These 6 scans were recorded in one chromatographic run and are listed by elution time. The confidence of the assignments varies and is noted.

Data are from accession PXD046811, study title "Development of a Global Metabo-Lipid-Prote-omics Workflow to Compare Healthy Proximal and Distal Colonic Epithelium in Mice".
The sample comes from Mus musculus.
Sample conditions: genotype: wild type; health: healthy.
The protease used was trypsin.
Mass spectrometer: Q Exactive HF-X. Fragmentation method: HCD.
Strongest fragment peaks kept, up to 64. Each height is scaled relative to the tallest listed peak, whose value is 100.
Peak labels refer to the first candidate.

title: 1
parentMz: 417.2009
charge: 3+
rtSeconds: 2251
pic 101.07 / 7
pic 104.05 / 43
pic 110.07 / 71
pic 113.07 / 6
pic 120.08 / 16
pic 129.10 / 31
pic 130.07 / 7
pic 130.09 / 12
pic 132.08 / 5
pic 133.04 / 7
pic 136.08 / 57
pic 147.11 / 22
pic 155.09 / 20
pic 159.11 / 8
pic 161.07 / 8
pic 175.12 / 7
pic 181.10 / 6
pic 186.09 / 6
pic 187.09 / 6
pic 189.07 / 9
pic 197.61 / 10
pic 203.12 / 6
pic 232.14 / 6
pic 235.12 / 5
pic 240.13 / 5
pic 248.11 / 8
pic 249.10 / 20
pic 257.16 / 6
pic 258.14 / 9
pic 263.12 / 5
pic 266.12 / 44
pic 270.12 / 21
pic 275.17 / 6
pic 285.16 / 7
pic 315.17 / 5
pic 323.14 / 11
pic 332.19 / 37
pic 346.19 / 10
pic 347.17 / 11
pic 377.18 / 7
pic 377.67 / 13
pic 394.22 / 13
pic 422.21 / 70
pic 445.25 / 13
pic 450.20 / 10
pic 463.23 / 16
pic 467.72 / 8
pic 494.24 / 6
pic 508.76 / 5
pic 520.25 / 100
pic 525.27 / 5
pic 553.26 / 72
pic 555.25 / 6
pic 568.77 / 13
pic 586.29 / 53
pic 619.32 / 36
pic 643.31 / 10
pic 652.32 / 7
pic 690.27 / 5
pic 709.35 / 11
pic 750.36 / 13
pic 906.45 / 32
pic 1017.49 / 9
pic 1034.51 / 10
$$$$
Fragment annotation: nothing assigned
Peptide call: no confident match

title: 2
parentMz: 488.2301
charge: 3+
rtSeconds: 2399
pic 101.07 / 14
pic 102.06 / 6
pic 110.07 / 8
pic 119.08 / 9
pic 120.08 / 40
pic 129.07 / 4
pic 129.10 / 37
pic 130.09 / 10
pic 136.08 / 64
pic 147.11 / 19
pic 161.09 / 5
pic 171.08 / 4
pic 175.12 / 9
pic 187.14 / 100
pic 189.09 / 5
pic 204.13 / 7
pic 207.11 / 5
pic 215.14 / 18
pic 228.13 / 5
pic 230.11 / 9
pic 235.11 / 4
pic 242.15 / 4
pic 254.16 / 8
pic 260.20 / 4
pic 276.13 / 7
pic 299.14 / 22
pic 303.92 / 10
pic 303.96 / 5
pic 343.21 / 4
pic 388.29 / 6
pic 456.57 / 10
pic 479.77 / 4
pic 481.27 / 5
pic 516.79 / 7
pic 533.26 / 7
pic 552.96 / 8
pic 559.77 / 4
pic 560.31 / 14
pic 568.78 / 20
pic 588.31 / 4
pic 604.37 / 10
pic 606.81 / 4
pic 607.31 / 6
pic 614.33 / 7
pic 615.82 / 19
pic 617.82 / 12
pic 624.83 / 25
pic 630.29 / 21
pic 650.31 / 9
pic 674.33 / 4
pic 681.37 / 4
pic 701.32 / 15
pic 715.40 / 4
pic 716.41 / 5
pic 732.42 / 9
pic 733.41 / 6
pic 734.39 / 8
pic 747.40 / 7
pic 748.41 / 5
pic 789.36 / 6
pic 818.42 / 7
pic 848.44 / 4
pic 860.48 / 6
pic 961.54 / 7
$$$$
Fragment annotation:
y1 147.11
y2 204.13
y7 818.42
y9++ 533.26
y10++ 568.78
y11++ 650.31
b10++ 630.29
y1-H2O 129.10
y1-NH3 130.09
y10-H2O++ 559.77
a2 299.14
imm(H) 110.07
imm(Y) 136.08
Peptide call: YYAGW[+3.9949]ADKYHGK, 0.85
Mods: oxidation to kynurenine on W5 | Precursor error: +0.5 ppm | Bond coverage: 6 of 11

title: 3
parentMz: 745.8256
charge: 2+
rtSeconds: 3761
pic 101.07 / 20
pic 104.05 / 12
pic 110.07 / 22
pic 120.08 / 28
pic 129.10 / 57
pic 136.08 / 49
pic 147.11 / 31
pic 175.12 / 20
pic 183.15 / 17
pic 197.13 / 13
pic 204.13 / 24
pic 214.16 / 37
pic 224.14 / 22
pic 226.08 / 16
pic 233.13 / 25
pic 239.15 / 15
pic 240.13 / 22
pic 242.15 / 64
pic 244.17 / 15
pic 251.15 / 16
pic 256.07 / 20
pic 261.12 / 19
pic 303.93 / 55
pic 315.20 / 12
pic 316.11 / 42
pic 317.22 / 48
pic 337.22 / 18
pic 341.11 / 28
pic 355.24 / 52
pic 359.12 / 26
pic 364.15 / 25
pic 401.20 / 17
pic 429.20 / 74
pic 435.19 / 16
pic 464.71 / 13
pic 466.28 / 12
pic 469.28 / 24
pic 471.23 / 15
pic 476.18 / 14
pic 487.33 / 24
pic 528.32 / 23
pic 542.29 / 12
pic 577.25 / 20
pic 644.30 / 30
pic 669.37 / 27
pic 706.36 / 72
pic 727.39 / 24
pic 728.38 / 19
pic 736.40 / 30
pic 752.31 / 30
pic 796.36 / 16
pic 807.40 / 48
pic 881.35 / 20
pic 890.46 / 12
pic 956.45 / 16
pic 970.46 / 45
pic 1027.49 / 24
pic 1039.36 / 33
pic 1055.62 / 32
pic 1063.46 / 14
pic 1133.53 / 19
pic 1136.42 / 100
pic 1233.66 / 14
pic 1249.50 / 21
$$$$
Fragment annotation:
y1 147.11
y8 1039.36
y9 1136.42
y10 1249.50
b2 242.15
b3 355.24
y1-H2O 129.10
y2-H2O 240.13
b2-H2O 224.14
b3-H2O 337.22
a1 101.07
a2 214.16
imm(M) 104.05
Peptide call: QLLPC[+57.0215]EM[+15.9949]AC[+57.0215]NE[-18.0106]K, 0.35

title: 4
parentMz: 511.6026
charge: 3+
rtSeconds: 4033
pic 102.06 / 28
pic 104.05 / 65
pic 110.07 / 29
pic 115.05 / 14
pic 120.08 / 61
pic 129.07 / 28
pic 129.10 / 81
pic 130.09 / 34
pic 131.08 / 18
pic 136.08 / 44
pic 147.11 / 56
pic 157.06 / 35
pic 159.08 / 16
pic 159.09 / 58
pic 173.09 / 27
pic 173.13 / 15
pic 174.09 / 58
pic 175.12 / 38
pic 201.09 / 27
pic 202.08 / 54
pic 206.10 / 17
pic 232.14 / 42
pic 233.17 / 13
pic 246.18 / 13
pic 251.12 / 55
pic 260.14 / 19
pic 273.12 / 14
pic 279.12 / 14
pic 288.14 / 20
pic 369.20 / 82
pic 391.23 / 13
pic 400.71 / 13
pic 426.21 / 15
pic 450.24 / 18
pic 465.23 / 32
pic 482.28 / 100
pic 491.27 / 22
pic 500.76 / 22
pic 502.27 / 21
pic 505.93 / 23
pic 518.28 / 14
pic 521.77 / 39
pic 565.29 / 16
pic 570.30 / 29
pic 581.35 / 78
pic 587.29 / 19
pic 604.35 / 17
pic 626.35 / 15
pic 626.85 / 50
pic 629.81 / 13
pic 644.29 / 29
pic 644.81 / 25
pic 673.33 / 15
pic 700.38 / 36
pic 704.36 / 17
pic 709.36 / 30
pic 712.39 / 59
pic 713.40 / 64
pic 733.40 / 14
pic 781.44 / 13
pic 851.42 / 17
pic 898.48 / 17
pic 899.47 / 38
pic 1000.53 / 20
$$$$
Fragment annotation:
y1 147.11
y2 246.18
y4 491.27
y5 604.35
y6 733.40
b6++ 400.71
b7++ 465.23
b8++ 521.77
b9++ 587.29
y1-H2O 129.10
y1-NH3 130.09
p-NH3+++ 505.93
imm(E) 102.06
imm(M) 104.05
imm(Y) 136.08
Peptide call: QLRE[-18.0106]YQELMNVK, 0.60 / QLREYQE[-18.0106]LMNVK, 0.10

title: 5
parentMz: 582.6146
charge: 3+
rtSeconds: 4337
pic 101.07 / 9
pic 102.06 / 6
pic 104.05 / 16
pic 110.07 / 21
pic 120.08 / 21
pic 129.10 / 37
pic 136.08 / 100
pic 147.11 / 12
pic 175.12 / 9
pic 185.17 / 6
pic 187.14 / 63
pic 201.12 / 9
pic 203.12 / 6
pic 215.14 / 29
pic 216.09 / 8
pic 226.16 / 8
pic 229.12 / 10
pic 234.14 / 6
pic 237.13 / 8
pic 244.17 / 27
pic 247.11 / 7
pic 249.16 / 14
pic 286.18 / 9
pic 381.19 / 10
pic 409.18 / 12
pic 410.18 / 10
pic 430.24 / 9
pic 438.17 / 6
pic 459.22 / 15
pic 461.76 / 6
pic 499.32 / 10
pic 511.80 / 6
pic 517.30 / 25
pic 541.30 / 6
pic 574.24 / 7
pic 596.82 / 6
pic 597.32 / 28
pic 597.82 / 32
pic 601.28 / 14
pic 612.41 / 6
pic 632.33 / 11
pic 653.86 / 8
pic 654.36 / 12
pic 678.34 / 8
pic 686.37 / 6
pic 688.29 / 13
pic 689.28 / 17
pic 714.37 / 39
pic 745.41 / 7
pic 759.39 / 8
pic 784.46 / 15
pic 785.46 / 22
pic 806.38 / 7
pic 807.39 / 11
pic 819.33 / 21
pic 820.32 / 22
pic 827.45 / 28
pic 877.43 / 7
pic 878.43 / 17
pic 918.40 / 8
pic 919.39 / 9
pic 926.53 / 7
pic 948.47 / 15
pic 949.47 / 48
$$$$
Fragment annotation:
y1 147.11
y2 234.14
y4 459.22
y5 574.24
y6 689.28
y7 820.32
y8 919.39
b5 601.28
b6 714.37
b7 827.45
b8 926.53
y1-H2O 129.10
a6 686.37
imm(Q) 101.07
imm(E) 102.06
imm(M) 104.05
Peptide call: KLEDDILVMDDQN[-17.0265]SK, 0.45 / KLEDDILVMDDQ[-17.0265]NSK, 0.30

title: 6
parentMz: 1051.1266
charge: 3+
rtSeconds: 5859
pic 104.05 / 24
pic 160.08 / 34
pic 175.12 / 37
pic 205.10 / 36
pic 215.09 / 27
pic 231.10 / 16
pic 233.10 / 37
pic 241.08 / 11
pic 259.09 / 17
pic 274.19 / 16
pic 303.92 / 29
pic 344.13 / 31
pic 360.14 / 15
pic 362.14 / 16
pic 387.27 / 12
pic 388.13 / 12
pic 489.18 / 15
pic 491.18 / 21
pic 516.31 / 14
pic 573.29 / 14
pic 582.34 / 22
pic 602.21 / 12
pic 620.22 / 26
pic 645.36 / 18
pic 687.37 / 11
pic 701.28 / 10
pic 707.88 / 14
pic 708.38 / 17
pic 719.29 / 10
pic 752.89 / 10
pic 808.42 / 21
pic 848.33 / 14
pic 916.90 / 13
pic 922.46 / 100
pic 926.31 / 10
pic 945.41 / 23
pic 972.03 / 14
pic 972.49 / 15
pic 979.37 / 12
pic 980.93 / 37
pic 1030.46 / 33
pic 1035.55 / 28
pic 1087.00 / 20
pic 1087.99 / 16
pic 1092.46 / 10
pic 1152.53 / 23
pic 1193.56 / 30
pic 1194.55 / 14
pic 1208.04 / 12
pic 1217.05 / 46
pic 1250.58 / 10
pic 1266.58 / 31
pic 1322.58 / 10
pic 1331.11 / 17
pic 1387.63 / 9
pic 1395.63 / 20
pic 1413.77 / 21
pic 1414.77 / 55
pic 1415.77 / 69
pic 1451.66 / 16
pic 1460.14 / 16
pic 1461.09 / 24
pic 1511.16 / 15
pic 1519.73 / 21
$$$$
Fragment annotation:
y1 175.12
y2 274.19
y9 1193.56
y10 1250.58
y12 1451.66
y15++ 916.90
y16++ 945.41
y17++ 980.93
y18++ 1030.46
y19++ 1087.00
y20++ 1152.53
y21++ 1217.05
y22++ 1266.58
y23++ 1331.11
y24++ 1395.63
y25++ 1460.14
b2 233.10
b3 362.14
b4 491.18
b5 620.22
b6 719.29
b7 848.33
b8 979.37
b9 1092.46
y21-H2O++ 1208.04
y23-NH3++ 1322.58
b2-H2O 215.09
b3-H2O 344.13
b5-H2O 602.21
b6-H2O 701.28
a2 205.10
int. EE-H2O 241.08
int. EE 259.09
imm(M) 104.05
Peptide call: MTEEEVEMLVAGHEDSNGC[+57.0215]INYEAFVR, carrying a sodium ion in place of a proton (+21.982 Da) at an undetermined site, 0.90